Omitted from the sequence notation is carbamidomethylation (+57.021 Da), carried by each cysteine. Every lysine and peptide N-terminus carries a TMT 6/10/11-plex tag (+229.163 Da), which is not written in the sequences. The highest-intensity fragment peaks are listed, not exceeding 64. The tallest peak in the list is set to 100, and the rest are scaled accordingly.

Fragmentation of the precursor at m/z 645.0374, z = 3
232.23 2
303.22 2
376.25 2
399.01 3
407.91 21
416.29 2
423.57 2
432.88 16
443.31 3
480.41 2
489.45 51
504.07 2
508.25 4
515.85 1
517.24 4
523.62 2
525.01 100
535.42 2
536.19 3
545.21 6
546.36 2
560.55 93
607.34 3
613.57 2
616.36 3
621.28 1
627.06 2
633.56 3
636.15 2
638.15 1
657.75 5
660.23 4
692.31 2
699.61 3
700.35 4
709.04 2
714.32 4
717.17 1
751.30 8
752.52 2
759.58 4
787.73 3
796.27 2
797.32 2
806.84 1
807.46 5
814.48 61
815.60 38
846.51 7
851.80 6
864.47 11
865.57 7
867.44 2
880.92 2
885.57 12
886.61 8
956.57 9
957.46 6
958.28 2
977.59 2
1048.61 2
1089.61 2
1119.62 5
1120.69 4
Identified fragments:
* 232.23 = y2
* 303.22 = y3
* 517.24 = y5
* 616.36 = y6
* 814.48 = y8
* 407.91 = y8(2+)
* 885.57 = y9
* 443.31 = y9(2+)
* 956.57 = y10
* 535.42 = y11(2+)
* 751.30 = b5
* 864.47 = b6
* 432.88 = b6(2+)
* 977.59 = b7
* 489.45 = b7(2+)
* 1048.61 = b8
* 525.01 = b8(2+)
* 1119.62 = b9
* 560.55 = b9(2+)
* 759.58 = b13(2+)
* 846.51 = b6-H2O
* 815.60 = y8 isotope
* 865.57 = b6 isotope
* 886.61 = y9 isotope
* 957.46 = y10 isotope
* 1120.69 = b9 isotope
Match: SFSEALLAAPTVTIAGR, 99%
PTMs: only the fixed ones
Molecular formula: C84[13C]4H146N21[15N]O26
Monoisotopic mass: 1932.0883 Da
Intensity explained: 83%
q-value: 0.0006
Protein: Outer membrane protein (PAPYR_5865, A0ABQ8UGU1)
Residues: 10319-10335
Residues whose order the peaks leave open: S1-A5, P10-T11, G16-R17

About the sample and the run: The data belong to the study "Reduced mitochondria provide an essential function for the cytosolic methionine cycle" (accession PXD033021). The sample was sourced from Paratrimastix pyriformis. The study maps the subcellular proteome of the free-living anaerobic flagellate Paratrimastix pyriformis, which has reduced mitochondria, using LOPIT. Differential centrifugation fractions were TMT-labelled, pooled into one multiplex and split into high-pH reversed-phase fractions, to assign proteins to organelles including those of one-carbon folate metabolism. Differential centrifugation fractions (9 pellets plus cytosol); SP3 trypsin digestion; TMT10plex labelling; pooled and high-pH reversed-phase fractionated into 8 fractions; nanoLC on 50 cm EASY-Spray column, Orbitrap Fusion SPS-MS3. Cleaved with trypsin. Peptides were fragmented with CID and the spectra were recorded on Orbitrap Fusion. Fragment m/z values are accurate only to about 0.5.